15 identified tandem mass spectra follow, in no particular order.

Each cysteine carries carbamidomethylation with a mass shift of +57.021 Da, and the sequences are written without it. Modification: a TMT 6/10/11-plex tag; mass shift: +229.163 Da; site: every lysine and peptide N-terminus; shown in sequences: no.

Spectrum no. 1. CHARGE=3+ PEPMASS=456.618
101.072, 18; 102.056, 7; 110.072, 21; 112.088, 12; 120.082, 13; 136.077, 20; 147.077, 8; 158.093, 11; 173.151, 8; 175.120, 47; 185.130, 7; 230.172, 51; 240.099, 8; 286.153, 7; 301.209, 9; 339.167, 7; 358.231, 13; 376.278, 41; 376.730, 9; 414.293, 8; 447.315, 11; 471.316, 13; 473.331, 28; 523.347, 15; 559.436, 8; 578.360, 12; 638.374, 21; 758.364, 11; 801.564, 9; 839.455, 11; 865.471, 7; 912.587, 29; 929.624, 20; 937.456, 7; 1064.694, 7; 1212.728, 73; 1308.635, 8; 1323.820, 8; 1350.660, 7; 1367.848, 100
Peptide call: KITQYTR
Match confidence: probable, 90%
Peaks accounted for:
101.072, 18 <Q immonium>; 102.056, 7 <none>; 110.072, 21 <none>; 112.088, 12 <R-NH3 immonium>; 120.082, 13 <none>; 136.077, 20 <Y immonium>; 147.077, 8 <none>; 158.093, 11 <y1-NH3>; 173.151, 8 <none>; 175.120, 47 <y1>; 185.130, 7 <none>; 230.172, 51 <tag ion>; 240.099, 8 <none>; 286.153, 7 <none>; 301.209, 9 <none>; 339.167, 7 <none>; 358.231, 13 <none>; 376.278, 41 <none>; 376.730, 9 <none>; 414.293, 8 <none>; 447.315, 11 <none>; 471.316, 13 <none>; 473.331, 28 <none>; 523.347, 15 <none>; 559.436, 8 <a1>; 578.360, 12 <none>; 638.374, 21 <none>; 758.364, 11 <none>; 801.564, 9 <b3>; 839.455, 11 <none>; 865.471, 7 <none>; 912.587, 29 <b4-NH3>; 929.624, 20 <b4>; 937.456, 7 <none>; 1064.694, 7 <none>; 1212.728, 73 <none>; 1308.635, 8 <none>; 1323.820, 8 <none>; 1350.660, 7 <none>; 1367.848, 100 <precursor>

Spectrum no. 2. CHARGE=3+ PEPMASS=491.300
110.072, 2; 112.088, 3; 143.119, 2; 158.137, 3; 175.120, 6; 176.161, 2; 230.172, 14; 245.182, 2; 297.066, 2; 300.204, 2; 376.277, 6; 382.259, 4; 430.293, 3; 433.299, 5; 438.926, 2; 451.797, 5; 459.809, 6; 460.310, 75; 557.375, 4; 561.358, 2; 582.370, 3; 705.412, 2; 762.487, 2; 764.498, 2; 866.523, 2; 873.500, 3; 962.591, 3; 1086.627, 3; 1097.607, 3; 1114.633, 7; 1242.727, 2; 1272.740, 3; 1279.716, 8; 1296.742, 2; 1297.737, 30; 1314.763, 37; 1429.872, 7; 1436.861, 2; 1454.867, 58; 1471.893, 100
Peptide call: RGRPAGSGAGK
Match confidence: probable, 90%
Peaks accounted for:
110.072, 2 <none>; 112.088, 3 <R-NH3 immonium>; 143.119, 2 <none>; 158.137, 3 <none>; 175.120, 6 <none>; 176.161, 2 <none>; 230.172, 14 <tag ion>; 245.182, 2 <none>; 297.066, 2 <none>; 300.204, 2 <b3(2+)>; 376.277, 6 <y1>; 382.259, 4 <none>; 430.293, 3 <none>; 433.299, 5 <y2>; 438.926, 2 <none>; 451.797, 5 <none>; 459.809, 6 <none>; 460.310, 75 <none>; 557.375, 4 <none>; 561.358, 2 <y4>; 582.370, 3 <b3-NH3>; 705.412, 2 <y6>; 762.487, 2 <none>; 764.498, 2 <none>; 866.523, 2 <none>; 873.500, 3 <y8>; 962.591, 3 <none>; 1086.627, 3 <y10>; 1097.607, 3 <none>; 1114.633, 7 <none>; 1242.727, 2 <none>; 1272.740, 3 <none>; 1279.716, 8 <none>; 1296.742, 2 <none>; 1297.737, 30 <none>; 1314.763, 37 <none>; 1429.872, 7 <none>; 1436.861, 2 <none>; 1454.867, 58 <none>; 1471.893, 100 <precursor>

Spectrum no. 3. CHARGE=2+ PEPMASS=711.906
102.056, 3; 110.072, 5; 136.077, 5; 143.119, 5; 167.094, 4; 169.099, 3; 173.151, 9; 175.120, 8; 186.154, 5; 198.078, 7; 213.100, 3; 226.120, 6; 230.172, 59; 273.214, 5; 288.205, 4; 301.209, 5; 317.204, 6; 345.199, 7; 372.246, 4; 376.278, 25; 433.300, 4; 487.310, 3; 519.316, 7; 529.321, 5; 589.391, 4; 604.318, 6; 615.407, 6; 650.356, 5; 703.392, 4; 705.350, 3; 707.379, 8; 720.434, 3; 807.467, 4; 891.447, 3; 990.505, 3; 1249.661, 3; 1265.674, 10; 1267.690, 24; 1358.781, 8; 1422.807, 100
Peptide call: STGEVMGVGK
Match confidence: secure, 99%
Peaks accounted for:
102.056, 3 <E immonium>; 110.072, 5 <none>; 136.077, 5 <none>; 143.119, 5 <none>; 167.094, 4 <none>; 169.099, 3 <none>; 173.151, 9 <none>; 175.120, 8 <none>; 186.154, 5 <none>; 198.078, 7 <none>; 213.100, 3 <none>; 226.120, 6 <none>; 230.172, 59 <tag ion>; 273.214, 5 <none>; 288.205, 4 <none>; 301.209, 5 <none>; 317.204, 6 <b1>; 345.199, 7 <none>; 372.246, 4 <none>; 376.278, 25 <y1>; 433.300, 4 <y2>; 487.310, 3 <none>; 519.316, 7 <none>; 529.321, 5 <none>; 589.391, 4 <y4>; 604.318, 6 <b4>; 615.407, 6 <none>; 650.356, 5 <none>; 703.392, 4 <b5>; 705.350, 3 <none>; 707.379, 8 <none>; 720.434, 3 <y5>; 807.467, 4 <none>; 891.447, 3 <b7>; 990.505, 3 <none>; 1249.661, 3 <none>; 1265.674, 10 <none>; 1267.690, 24 <none>; 1358.781, 8 <none>; 1422.807, 100 <precursor>

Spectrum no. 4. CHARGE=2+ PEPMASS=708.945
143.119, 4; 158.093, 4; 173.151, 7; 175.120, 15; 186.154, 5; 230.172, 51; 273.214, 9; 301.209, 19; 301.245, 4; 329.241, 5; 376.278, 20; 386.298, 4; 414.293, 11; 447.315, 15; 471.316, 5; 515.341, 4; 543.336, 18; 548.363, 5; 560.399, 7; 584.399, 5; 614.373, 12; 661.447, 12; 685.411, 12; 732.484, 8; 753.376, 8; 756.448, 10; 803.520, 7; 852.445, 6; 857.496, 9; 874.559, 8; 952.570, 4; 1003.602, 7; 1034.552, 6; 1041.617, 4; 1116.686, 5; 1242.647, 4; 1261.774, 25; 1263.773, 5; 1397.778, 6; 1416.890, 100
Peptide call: ALEAAATLAK
Match confidence: secure, 99%
Peaks accounted for:
143.119, 4 <none>; 158.093, 4 <none>; 173.151, 7 <none>; 175.120, 15 <none>; 186.154, 5 <none>; 230.172, 51 <tag ion>; 273.214, 9 <a1>; 301.209, 19 <b1>; 301.245, 4 <none>; 329.241, 5 <none>; 376.278, 20 <y1>; 386.298, 4 <a2>; 414.293, 11 <b2>; 447.315, 15 <y2>; 471.316, 5 <none>; 515.341, 4 <a3>; 543.336, 18 <b3>; 548.363, 5 <none>; 560.399, 7 <y3>; 584.399, 5 <none>; 614.373, 12 <b4>; 661.447, 12 <y4>; 685.411, 12 <b5>; 732.484, 8 <y5>; 753.376, 8 <none>; 756.448, 10 <b6>; 803.520, 7 <y6>; 852.445, 6 <none>; 857.496, 9 <b7>; 874.559, 8 <y7>; 952.570, 4 <b8-H2O>; 1003.602, 7 <y8>; 1034.552, 6 <none>; 1041.617, 4 <b9>; 1116.686, 5 <y9>; 1242.647, 4 <none>; 1261.774, 25 <none>; 1263.773, 5 <none>; 1397.778, 6 <none>; 1416.890, 100 <precursor>

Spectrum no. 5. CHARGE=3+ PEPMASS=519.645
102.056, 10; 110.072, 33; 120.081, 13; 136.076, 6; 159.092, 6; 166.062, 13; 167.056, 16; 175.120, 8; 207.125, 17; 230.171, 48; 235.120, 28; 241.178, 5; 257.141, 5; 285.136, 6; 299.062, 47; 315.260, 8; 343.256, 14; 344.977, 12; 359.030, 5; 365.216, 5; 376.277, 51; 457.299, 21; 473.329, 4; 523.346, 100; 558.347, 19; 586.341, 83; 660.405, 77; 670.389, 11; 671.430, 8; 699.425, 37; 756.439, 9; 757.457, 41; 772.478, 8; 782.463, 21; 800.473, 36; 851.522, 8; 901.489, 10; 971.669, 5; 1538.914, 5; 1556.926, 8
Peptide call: INELTPHFK
Match confidence: secure, 99%
Peaks accounted for:
102.056, 10 <E immonium>; 110.072, 33 <H immonium>; 120.081, 13 <F immonium>; 136.076, 6 <none>; 159.092, 6 <none>; 166.062, 13 <none>; 167.056, 16 <none>; 175.120, 8 <none>; 207.125, 17 <internal PH-CO>; 230.171, 48 <tag ion>; 235.120, 28 <internal PH>; 241.178, 5 <none>; 257.141, 5 <internal HF-CO>; 285.136, 6 <internal HF>; 299.062, 47 <none>; 315.260, 8 <a1>; 343.256, 14 <b1>; 344.977, 12 <none>; 359.030, 5 <none>; 365.216, 5 <none>; 376.277, 51 <y1>; 457.299, 21 <b2>; 473.329, 4 <none>; 523.346, 100 <y2>; 558.347, 19 <a3>; 586.341, 83 <b3>; 660.405, 77 <y3>; 670.389, 11 <none>; 671.430, 8 <a4>; 699.425, 37 <b4>; 756.439, 9 <none>; 757.457, 41 <y4>; 772.478, 8 <a5>; 782.463, 21 <b5-H2O>; 800.473, 36 <b5>; 851.522, 8 <none>; 901.489, 10 <none>; 971.669, 5 <none>; 1538.914, 5 <none>; 1556.926, 8 <precursor>

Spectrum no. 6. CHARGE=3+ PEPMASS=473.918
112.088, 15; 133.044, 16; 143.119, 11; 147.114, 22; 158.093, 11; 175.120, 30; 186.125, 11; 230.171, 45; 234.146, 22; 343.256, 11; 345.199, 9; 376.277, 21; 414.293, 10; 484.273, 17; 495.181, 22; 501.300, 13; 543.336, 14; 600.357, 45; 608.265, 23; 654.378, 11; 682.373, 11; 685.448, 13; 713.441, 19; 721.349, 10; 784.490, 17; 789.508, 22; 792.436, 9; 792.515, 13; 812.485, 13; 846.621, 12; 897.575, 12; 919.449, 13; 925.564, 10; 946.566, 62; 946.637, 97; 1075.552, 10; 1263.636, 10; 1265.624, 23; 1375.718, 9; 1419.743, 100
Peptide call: DRPTLICCR
Match confidence: secure, 99%
Peaks accounted for:
112.088, 15 <R-NH3 immonium>; 133.044, 16 <C(cam) immonium>; 143.119, 11 <none>; 147.114, 22 <none>; 158.093, 11 <y1-NH3>; 175.120, 30 <y1>; 186.125, 11 <none>; 230.171, 45 <tag ion>; 234.146, 22 <none>; 343.256, 11 <none>; 345.199, 9 <b1>; 376.277, 21 <none>; 414.293, 10 <none>; 484.273, 17 <b2-NH3>; 495.181, 22 <y3>; 501.300, 13 <b2>; 543.336, 14 <none>; 600.357, 45 <none>; 608.265, 23 <y4>; 654.378, 11 <none>; 682.373, 11 <b4-NH3>; 685.448, 13 <none>; 713.441, 19 <none>; 721.349, 10 <y5>; 784.490, 17 <a5>; 789.508, 22 <none>; 792.436, 9 <none>; 792.515, 13 <none>; 812.485, 13 <b5>; 846.621, 12 <none>; 897.575, 12 <a6>; 919.449, 13 <y7>; 925.564, 10 <b6>; 946.566, 62 <none>; 946.637, 97 <none>; 1075.552, 10 <y8>; 1263.636, 10 <none>; 1265.624, 23 <none>; 1375.718, 9 <none>; 1419.743, 100 <precursor>

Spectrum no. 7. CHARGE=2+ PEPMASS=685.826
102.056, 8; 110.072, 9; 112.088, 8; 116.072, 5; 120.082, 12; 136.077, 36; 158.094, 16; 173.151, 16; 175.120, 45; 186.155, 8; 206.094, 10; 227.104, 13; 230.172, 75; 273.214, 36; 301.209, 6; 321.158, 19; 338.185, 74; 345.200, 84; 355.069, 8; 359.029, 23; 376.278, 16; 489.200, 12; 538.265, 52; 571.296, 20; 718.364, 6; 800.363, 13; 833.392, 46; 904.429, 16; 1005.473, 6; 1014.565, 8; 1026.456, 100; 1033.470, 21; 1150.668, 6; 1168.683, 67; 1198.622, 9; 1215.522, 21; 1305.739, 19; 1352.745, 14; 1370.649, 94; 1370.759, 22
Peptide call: DPEFDAEYR
Match confidence: secure, 99%
Peaks accounted for:
102.056, 8 <E immonium>; 110.072, 9 <none>; 112.088, 8 <R-NH3 immonium>; 116.072, 5 <none>; 120.082, 12 <F immonium>; 136.077, 36 <Y immonium>; 158.094, 16 <y1-NH3>; 173.151, 16 <none>; 175.120, 45 <y1>; 186.155, 8 <none>; 206.094, 10 <none>; 227.104, 13 <internal PE>; 230.172, 75 <tag ion>; 273.214, 36 <none>; 301.209, 6 <none>; 321.158, 19 <y2-NH3>; 338.185, 74 <y2>; 345.200, 84 <b1>; 355.069, 8 <none>; 359.029, 23 <none>; 376.278, 16 <none>; 489.200, 12 <internal PEFD>; 538.265, 52 <y4>; 571.296, 20 <b3>; 718.364, 6 <b4>; 800.363, 13 <y6>; 833.392, 46 <b5>; 904.429, 16 <b6>; 1005.473, 6 <a7>; 1014.565, 8 <none>; 1026.456, 100 <y8>; 1033.470, 21 <b7>; 1150.668, 6 <none>; 1168.683, 67 <none>; 1198.622, 9 <none>; 1215.522, 21 <none>; 1305.739, 19 <none>; 1352.745, 14 <none>; 1370.649, 94 <precursor>; 1370.759, 22 <none>

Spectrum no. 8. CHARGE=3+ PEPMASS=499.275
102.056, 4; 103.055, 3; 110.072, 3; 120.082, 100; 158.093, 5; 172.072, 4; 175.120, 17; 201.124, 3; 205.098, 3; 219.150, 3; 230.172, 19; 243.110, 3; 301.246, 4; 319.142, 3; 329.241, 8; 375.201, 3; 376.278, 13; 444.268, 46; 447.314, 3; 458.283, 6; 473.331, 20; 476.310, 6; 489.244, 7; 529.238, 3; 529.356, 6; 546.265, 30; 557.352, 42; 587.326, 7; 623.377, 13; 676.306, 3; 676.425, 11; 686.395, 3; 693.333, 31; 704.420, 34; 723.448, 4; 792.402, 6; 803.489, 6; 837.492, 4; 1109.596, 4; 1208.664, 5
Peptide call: VDLFVFGNAER
Match confidence: secure, 99%
Peaks accounted for:
102.056, 4 <E immonium>; 103.055, 3 <none>; 110.072, 3 <none>; 120.082, 100 <F immonium>; 158.093, 5 <y1-NH3>; 172.072, 4 <internal GN>; 175.120, 17 <y1>; 201.124, 3 <none>; 205.098, 3 <internal FG>; 219.150, 3 <none>; 230.172, 19 <tag ion>; 243.110, 3 <internal GNA>; 301.246, 4 <a1>; 319.142, 3 <internal FGN>; 329.241, 8 <b1>; 375.201, 3 <y3>; 376.278, 13 <none>; 444.268, 46 <b2>; 447.314, 3 <none>; 458.283, 6 <none>; 473.331, 20 <none>; 476.310, 6 <none>; 489.244, 7 <y4>; 529.238, 3 <y5-NH3>; 529.356, 6 <a3>; 546.265, 30 <y5>; 557.352, 42 <b3>; 587.326, 7 <none>; 623.377, 13 <none>; 676.306, 3 <y6-NH3>; 676.425, 11 <a4>; 686.395, 3 <none>; 693.333, 31 <y6>; 704.420, 34 <b4>; 723.448, 4 <none>; 792.402, 6 <y7>; 803.489, 6 <b5>; 837.492, 4 <none>; 1109.596, 4 <none>; 1208.664, 5 <none>

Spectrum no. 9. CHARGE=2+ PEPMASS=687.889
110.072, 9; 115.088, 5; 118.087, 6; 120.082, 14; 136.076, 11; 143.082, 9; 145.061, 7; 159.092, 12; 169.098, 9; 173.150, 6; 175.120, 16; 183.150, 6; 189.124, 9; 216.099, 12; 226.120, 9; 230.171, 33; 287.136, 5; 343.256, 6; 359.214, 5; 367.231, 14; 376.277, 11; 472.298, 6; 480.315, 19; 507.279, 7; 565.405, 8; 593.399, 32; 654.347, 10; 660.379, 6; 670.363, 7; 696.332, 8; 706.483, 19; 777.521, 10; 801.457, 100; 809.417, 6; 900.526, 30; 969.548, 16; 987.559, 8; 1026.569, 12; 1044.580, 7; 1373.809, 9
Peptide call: ELSEIVSGAAAV
Match confidence: secure, 99%
Peaks accounted for:
110.072, 9 <none>; 115.088, 5 <none>; 118.087, 6 <y1>; 120.082, 14 <none>; 136.076, 11 <none>; 143.082, 9 <none>; 145.061, 7 <none>; 159.092, 12 <none>; 169.098, 9 <none>; 173.150, 6 <none>; 175.120, 16 <none>; 183.150, 6 <none>; 189.124, 9 <y2>; 216.099, 12 <internal SGA>; 226.120, 9 <none>; 230.171, 33 <tag ion>; 287.136, 5 <internal SGAA>; 343.256, 6 <none>; 359.214, 5 <b1>; 367.231, 14 <none>; 376.277, 11 <none>; 472.298, 6 <b2>; 480.315, 19 <none>; 507.279, 7 <none>; 565.405, 8 <none>; 593.399, 32 <none>; 654.347, 10 <none>; 660.379, 6 <none>; 670.363, 7 <b4-H2O>; 696.332, 8 <none>; 706.483, 19 <none>; 777.521, 10 <none>; 801.457, 100 <b5>; 809.417, 6 <none>; 900.526, 30 <b6>; 969.548, 16 <b7-H2O>; 987.559, 8 <b7>; 1026.569, 12 <b8-H2O>; 1044.580, 7 <b8>; 1373.809, 9 <none>

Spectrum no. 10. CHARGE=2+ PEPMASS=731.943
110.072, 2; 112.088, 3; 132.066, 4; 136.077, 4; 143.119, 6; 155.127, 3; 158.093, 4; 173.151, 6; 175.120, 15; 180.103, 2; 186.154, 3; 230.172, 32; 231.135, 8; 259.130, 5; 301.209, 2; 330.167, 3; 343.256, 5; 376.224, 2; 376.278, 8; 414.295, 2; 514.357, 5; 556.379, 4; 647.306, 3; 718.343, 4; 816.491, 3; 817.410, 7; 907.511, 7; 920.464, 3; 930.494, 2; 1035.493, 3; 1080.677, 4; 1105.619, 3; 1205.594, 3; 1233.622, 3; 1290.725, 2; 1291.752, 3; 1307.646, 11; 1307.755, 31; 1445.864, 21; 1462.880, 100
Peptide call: LGRPAEYAK
Match confidence: probable, 90%
Peaks accounted for:
110.072, 2 <none>; 112.088, 3 <R-NH3 immonium>; 132.066, 4 <none>; 136.077, 4 <Y immonium>; 143.119, 6 <none>; 155.127, 3 <none>; 158.093, 4 <none>; 173.151, 6 <none>; 175.120, 15 <none>; 180.103, 2 <none>; 186.154, 3 <none>; 230.172, 32 <tag ion>; 231.135, 8 <none>; 259.130, 5 <none>; 301.209, 2 <none>; 330.167, 3 <none>; 343.256, 5 <b1>; 376.224, 2 <none>; 376.278, 8 <y1>; 414.295, 2 <none>; 514.357, 5 <none>; 556.379, 4 <b3>; 647.306, 3 <none>; 718.343, 4 <none>; 816.491, 3 <none>; 817.410, 7 <none>; 907.511, 7 <y6>; 920.464, 3 <none>; 930.494, 2 <none>; 1035.493, 3 <none>; 1080.677, 4 <none>; 1105.619, 3 <none>; 1205.594, 3 <none>; 1233.622, 3 <none>; 1290.725, 2 <none>; 1291.752, 3 <none>; 1307.646, 11 <none>; 1307.755, 31 <none>; 1445.864, 21 <none>; 1462.880, 100 <precursor>

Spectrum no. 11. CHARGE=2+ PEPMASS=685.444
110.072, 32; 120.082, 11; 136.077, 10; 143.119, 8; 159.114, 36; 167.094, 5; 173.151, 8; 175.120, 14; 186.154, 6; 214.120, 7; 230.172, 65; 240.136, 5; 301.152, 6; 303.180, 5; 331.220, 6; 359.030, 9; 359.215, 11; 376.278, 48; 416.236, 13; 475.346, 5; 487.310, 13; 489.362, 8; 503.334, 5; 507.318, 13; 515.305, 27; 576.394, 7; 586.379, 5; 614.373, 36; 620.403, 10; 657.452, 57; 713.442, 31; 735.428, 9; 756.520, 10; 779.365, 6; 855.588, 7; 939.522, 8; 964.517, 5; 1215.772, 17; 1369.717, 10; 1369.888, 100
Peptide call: EGVVVPALK
Match confidence: secure, 99%
Peaks accounted for:
110.072, 32 <none>; 120.082, 11 <none>; 136.077, 10 <none>; 143.119, 8 <none>; 159.114, 36 <none>; 167.094, 5 <none>; 173.151, 8 <none>; 175.120, 14 <none>; 186.154, 6 <none>; 214.120, 7 <none>; 230.172, 65 <tag ion>; 240.136, 5 <none>; 301.152, 6 <none>; 303.180, 5 <none>; 331.220, 6 <a1>; 359.030, 9 <none>; 359.215, 11 <b1>; 376.278, 48 <y1>; 416.236, 13 <b2>; 475.346, 5 <none>; 487.310, 13 <a3>; 489.362, 8 <y2>; 503.334, 5 <none>; 507.318, 13 <none>; 515.305, 27 <b3>; 576.394, 7 <none>; 586.379, 5 <a4>; 614.373, 36 <b4>; 620.403, 10 <none>; 657.452, 57 <y4>; 713.442, 31 <b5>; 735.428, 9 <none>; 756.520, 10 <y5>; 779.365, 6 <none>; 855.588, 7 <y6>; 939.522, 8 <none>; 964.517, 5 <none>; 1215.772, 17 <none>; 1369.717, 10 <none>; 1369.888, 100 <precursor>

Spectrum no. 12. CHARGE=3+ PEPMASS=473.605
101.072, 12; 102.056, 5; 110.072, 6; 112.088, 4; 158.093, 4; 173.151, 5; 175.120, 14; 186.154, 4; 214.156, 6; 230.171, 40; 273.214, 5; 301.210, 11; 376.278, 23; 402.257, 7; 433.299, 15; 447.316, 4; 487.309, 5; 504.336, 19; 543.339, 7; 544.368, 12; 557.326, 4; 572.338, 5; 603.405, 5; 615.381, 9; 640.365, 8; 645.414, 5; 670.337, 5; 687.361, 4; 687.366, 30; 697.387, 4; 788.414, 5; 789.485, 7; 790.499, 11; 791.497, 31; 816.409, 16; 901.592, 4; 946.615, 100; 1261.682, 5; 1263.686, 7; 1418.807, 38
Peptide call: AAGQTGAEAGK
Match confidence: secure, 99%
Peaks accounted for:
101.072, 12 <Q immonium>; 102.056, 5 <E immonium>; 110.072, 6 <none>; 112.088, 4 <none>; 158.093, 4 <none>; 173.151, 5 <none>; 175.120, 14 <none>; 186.154, 4 <none>; 214.156, 6 <none>; 230.171, 40 <tag ion>; 273.214, 5 <a1>; 301.210, 11 <b1>; 376.278, 23 <y1>; 402.257, 7 <none>; 433.299, 15 <y2>; 447.316, 4 <none>; 487.309, 5 <y3-NH3>; 504.336, 19 <y3>; 543.339, 7 <none>; 544.368, 12 <none>; 557.326, 4 <b4>; 572.338, 5 <none>; 603.405, 5 <none>; 615.381, 9 <none>; 640.365, 8 <b5-H2O>; 645.414, 5 <none>; 670.337, 5 <none>; 687.361, 4 <none>; 687.366, 30 <none>; 697.387, 4 <b6-H2O>; 788.414, 5 <none>; 789.485, 7 <none>; 790.499, 11 <none>; 791.497, 31 <none>; 816.409, 16 <none>; 901.592, 4 <none>; 946.615, 100 <none>; 1261.682, 5 <none>; 1263.686, 7 <none>; 1418.807, 38 <precursor>

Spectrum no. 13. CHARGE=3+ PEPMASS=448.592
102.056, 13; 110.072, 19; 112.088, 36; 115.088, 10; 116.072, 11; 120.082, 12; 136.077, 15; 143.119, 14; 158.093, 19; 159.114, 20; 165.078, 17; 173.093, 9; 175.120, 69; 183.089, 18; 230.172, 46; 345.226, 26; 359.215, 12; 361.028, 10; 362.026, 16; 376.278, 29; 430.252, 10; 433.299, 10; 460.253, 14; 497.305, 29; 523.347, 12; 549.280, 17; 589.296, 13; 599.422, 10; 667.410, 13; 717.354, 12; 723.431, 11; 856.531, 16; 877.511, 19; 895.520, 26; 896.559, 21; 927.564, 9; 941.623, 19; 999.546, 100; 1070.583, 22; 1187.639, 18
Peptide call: RAGLGAEDAVR
Match confidence: secure, 99%
Peaks accounted for:
102.056, 13 <E immonium>; 110.072, 19 <none>; 112.088, 36 <R-NH3 immonium>; 115.088, 10 <none>; 116.072, 11 <none>; 120.082, 12 <none>; 136.077, 15 <none>; 143.119, 14 <none>; 158.093, 19 <y1-NH3>; 159.114, 20 <none>; 165.078, 17 <none>; 173.093, 9 <none>; 175.120, 69 <y1>; 183.089, 18 <none>; 230.172, 46 <tag ion>; 345.226, 26 <y3>; 359.215, 12 <none>; 361.028, 10 <none>; 362.026, 16 <none>; 376.278, 29 <none>; 430.252, 10 <none>; 433.299, 10 <none>; 460.253, 14 <y4>; 497.305, 29 <b3-NH3>; 523.347, 12 <none>; 549.280, 17 <none>; 589.296, 13 <y5>; 599.422, 10 <none>; 667.410, 13 <b5-NH3>; 717.354, 12 <y7>; 723.431, 11 <none>; 856.531, 16 <none>; 877.511, 19 <none>; 895.520, 26 <none>; 896.559, 21 <none>; 927.564, 9 <none>; 941.623, 19 <none>; 999.546, 100 <b8>; 1070.583, 22 <b9>; 1187.639, 18 <none>

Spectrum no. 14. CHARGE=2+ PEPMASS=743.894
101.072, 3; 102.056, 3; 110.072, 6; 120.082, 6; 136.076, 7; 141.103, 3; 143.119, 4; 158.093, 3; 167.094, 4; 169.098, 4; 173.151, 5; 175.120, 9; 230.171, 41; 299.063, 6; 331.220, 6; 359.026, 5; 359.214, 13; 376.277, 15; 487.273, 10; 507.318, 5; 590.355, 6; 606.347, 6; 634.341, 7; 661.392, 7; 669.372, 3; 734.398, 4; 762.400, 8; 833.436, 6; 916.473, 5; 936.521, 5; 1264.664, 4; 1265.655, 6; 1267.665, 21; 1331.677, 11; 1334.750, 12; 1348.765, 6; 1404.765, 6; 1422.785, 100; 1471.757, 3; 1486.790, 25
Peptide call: EQFQAM(ox)MK
Match confidence: secure, 98%
Peaks accounted for:
101.072, 3 <Q immonium>; 102.056, 3 <E immonium>; 110.072, 6 <none>; 120.082, 6 <F immonium>; 136.076, 7 <none>; 141.103, 3 <none>; 143.119, 4 <none>; 158.093, 3 <none>; 167.094, 4 <none>; 169.098, 4 <none>; 173.151, 5 <none>; 175.120, 9 <none>; 230.171, 41 <tag ion>; 299.063, 6 <none>; 331.220, 6 <a1>; 359.026, 5 <none>; 359.214, 13 <b1>; 376.277, 15 <y1>; 487.273, 10 <b2>; 507.318, 5 <y2>; 590.355, 6 <y3-CH4SO>; 606.347, 6 <a3>; 634.341, 7 <b3>; 661.392, 7 <y4-CH4SO>; 669.372, 3 <none>; 734.398, 4 <none>; 762.400, 8 <b4>; 833.436, 6 <b5>; 916.473, 5 <b6-CH4SO>; 936.521, 5 <y6-CH4SO>; 1264.664, 4 <none>; 1265.655, 6 <none>; 1267.665, 21 <none>; 1331.677, 11 <none>; 1334.750, 12 <none>; 1348.765, 6 <none>; 1404.765, 6 <none>; 1422.785, 100 <none>; 1471.757, 3 <none>; 1486.790, 25 <precursor>

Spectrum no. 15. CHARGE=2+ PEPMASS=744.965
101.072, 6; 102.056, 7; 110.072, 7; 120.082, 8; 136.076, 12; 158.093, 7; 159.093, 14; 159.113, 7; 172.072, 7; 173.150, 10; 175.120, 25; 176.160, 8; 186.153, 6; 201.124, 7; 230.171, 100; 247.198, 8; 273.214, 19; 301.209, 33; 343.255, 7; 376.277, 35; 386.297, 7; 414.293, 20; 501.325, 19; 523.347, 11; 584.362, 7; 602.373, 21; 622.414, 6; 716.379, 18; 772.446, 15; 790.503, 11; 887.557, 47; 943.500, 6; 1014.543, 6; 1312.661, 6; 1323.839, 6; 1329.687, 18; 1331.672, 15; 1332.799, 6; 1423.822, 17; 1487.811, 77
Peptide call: AISTPPAVKF
Match confidence: secure, 99%
Peaks accounted for:
101.072, 6 <none>; 102.056, 7 <none>; 110.072, 7 <none>; 120.082, 8 <F immonium>; 136.076, 12 <none>; 158.093, 7 <none>; 159.093, 14 <none>; 159.113, 7 <none>; 172.072, 7 <none>; 173.150, 10 <none>; 175.120, 25 <none>; 176.160, 8 <none>; 186.153, 6 <none>; 201.124, 7 <none>; 230.171, 100 <tag ion>; 247.198, 8 <none>; 273.214, 19 <a1>; 301.209, 33 <b1>; 343.255, 7 <none>; 376.277, 35 <none>; 386.297, 7 <a2>; 414.293, 20 <b2>; 501.325, 19 <b3>; 523.347, 11 <y2>; 584.362, 7 <b4-H2O>; 602.373, 21 <b4>; 622.414, 6 <y3>; 716.379, 18 <none>; 772.446, 15 <none>; 790.503, 11 <y5>; 887.557, 47 <y6>; 943.500, 6 <none>; 1014.543, 6 <none>; 1312.661, 6 <none>; 1323.839, 6 <b9>; 1329.687, 18 <none>; 1331.672, 15 <none>; 1332.799, 6 <none>; 1423.822, 17 <none>; 1487.811, 77 <none>

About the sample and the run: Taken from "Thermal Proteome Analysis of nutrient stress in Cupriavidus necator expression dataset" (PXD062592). The origin of the sample is Cupriavidus necator H16. Protein cleavage by trypsin. These spectra were measured on Q Exactive. Fragment peaks have been charge-reduced to 1+ wherever their charge could be determined.